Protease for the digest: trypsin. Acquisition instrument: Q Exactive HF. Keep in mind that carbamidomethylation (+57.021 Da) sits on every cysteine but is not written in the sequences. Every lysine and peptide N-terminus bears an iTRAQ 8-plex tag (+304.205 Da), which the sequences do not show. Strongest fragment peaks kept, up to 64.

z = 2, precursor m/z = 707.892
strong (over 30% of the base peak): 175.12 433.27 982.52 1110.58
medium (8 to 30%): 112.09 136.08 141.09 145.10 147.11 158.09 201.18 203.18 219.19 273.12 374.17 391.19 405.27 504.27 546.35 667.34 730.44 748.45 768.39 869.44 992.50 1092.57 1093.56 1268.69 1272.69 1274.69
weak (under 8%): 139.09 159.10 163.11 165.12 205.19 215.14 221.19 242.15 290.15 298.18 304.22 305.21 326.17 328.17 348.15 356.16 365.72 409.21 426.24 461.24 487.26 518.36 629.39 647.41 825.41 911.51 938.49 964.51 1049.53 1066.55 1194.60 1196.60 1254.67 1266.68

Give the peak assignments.
175.12 y1, 290.15 y2, 391.19 y3, 504.27 y4, 667.34 y5, 768.39 y6, 869.44 y7, 982.52 y8, 433.27 b1, 546.35 b2, 647.41 b3, 748.45 b4, 911.51 b5, 158.09 y1-NH3, 273.12 y2-NH3, 374.17 y3-NH3, 487.26 y4-NH3, 964.51 y8-H2O, 629.39 b3-H2O, 730.44 b4-H2O, 405.27 a1, 518.36 a2, 215.14 internal LT, 112.09 immonium R-NH3, 136.08 immonium Y

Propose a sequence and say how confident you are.
QLTTYLTDR
Estimated probability: 0.99
Lower-ranked matches: none found